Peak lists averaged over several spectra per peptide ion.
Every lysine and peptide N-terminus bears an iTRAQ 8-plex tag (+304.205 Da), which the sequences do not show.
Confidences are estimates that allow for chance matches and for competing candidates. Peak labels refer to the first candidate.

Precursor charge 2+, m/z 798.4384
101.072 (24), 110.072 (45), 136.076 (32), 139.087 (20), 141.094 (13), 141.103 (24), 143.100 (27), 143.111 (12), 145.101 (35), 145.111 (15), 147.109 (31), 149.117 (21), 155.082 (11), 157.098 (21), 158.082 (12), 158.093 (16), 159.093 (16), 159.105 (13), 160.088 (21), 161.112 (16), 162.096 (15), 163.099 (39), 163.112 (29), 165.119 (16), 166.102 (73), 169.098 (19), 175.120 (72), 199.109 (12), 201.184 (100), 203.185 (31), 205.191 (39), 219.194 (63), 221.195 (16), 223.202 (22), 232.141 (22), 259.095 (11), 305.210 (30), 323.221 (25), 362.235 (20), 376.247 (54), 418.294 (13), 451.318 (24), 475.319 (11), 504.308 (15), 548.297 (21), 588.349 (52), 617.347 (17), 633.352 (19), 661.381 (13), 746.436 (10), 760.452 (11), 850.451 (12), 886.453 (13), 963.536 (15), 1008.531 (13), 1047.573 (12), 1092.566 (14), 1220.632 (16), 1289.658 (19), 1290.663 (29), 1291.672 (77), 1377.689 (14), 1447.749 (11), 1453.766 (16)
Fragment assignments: 175.120 [y1] | 588.349 [y5] | 850.451 [y7] | 963.536 [y8] | 1092.566 [y9] | 1220.632 [y10] | 376.247 [b1] | 504.308 [b2] | 633.352 [b3] | 746.436 [b4] | 1008.531 [b6] | 158.093 [y1-NH3] | 101.072 [Q immonium] | 305.210 [intact tag]
Candidates:
#1 AQELFDVSQVR [99%]
Mods: only the fixed ones | Explained intensity: 23% | Source protein: NAD(P)H dehydrogenase (quinone) (wrbA, P0A8G6) | Residues: 145-155 | Species: Escherichia coli | Stretches of unproven order: F5-D6, V7-V10

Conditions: Sampled organism(s): Escherichia coli. The experiment used HCD for fragmentation.